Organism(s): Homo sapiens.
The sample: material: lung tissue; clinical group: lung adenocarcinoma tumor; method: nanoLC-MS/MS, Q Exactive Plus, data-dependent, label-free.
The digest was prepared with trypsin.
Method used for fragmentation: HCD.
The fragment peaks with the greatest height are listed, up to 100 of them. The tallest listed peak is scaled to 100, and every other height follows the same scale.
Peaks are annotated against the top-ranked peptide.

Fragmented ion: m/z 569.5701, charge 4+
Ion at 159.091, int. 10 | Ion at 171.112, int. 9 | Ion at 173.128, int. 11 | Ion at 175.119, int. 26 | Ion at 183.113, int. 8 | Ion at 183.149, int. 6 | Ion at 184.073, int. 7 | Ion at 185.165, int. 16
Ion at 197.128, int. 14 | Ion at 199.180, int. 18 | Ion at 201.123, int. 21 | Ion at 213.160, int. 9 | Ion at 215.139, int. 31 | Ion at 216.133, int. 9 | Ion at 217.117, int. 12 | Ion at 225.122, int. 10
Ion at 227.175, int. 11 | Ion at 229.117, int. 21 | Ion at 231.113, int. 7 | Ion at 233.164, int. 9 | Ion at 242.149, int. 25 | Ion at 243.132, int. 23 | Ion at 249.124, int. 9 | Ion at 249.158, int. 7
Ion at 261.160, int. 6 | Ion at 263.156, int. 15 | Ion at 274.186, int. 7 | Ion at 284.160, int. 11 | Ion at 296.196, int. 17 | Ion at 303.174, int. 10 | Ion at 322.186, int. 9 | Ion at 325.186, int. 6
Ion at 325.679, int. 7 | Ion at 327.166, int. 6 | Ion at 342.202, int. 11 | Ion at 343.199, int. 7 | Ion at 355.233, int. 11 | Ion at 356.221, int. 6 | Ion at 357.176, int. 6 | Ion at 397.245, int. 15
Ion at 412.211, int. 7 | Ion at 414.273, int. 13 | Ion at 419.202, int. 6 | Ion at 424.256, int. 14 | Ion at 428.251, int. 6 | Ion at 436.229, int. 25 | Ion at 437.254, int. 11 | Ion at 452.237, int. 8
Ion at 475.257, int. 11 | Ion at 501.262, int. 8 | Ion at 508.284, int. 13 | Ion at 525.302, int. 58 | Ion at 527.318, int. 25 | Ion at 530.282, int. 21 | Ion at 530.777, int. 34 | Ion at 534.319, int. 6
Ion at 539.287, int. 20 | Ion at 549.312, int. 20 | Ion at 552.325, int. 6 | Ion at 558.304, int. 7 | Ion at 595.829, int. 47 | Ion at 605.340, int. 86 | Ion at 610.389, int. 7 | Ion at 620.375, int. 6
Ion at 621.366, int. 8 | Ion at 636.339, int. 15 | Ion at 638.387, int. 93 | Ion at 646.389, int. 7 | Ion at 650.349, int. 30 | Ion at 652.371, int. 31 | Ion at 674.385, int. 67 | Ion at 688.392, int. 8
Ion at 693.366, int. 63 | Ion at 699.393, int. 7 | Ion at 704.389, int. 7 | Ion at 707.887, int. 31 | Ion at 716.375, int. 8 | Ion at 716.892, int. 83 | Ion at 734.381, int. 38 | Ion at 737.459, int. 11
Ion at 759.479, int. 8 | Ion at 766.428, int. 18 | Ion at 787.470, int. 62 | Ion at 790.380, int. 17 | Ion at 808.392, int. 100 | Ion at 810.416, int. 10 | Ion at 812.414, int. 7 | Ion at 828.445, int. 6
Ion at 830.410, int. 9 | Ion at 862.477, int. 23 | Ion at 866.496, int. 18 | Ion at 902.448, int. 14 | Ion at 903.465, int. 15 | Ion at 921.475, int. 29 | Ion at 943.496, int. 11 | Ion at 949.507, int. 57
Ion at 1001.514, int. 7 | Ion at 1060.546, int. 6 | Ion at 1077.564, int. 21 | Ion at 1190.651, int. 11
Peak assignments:
ion	m/z
y1	175.12
y2	274.19
y5^2	303.17
internal LVE	342.20
internal LLQ	355.23
y3	437.25
y8^2	475.26
y4	508.28
y9-18^2	530.28
y9-17^2	530.78
y9^2	539.29
y10^2	595.83
y5	605.34
y11^2	652.37
y12-18^2	707.89
y6-18	716.38
y12^2	716.89
y6	734.38
y13^2	766.43
y7	862.48
y8	949.51
y9-17	1060.55
y9	1077.56
y10	1190.65
Candidate: [Acetyl]-M[Oxidation]SLLQLVEILQSKEPAYVR
Posterior probability: 0.90
Mass error: +9.6 ppm; Bonds covered: 13 of 18; Source protein: Unconventional myosin-Ic (MYO1C, O00159); Order not shown by the fragments: M1-L6
Further peaks fit a co-eluting peptide: KADIVFLLDGSINFR (3+, m/z 569.99): y2 322.19, b4 428.25, y3 436.23, b5 527.32, y4 549.31, b6 674.39, y6 693.37, b7 787.47, y7 808.39, y8 921.48